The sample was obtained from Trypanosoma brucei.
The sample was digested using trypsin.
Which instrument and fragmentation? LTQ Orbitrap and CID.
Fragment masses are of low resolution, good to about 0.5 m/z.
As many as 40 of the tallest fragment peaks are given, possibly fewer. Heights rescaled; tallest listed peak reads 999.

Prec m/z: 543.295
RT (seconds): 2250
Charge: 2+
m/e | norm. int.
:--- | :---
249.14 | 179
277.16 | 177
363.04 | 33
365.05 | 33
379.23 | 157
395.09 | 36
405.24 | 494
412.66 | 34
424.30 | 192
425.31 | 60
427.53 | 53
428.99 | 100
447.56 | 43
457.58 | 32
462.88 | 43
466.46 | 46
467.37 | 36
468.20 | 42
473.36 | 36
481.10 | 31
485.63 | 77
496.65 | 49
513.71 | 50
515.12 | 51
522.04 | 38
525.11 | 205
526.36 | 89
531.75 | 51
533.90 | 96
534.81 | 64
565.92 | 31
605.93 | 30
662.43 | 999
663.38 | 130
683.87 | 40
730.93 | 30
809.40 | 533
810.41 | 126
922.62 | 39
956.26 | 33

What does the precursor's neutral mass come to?
The calculation (m/z − 1.00728) × 2 returns 1084.575 Da.

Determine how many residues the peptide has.
9 residues.

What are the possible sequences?
YLFPVFSGR (prob. 98%)

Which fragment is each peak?
- y6, 662.43
- y7, 809.40
- y7++, 405.24
- y8, 922.62
- b2, 277.16
- b3, 424.30
- a2, 249.14
- b3 isotope, 425.31
- y6 isotope, 663.38
- y7 isotope, 810.41

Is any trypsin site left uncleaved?
None were missed.

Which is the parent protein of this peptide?
DNA primase (Tb07.22O10.270, Q57XP3), residues 185 to 193.

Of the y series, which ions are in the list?
y6, y7 and y8.

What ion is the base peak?
m/z: 662.43 | Ion: y6 | Description: the last 6 residues (PVFSGR), charge 1+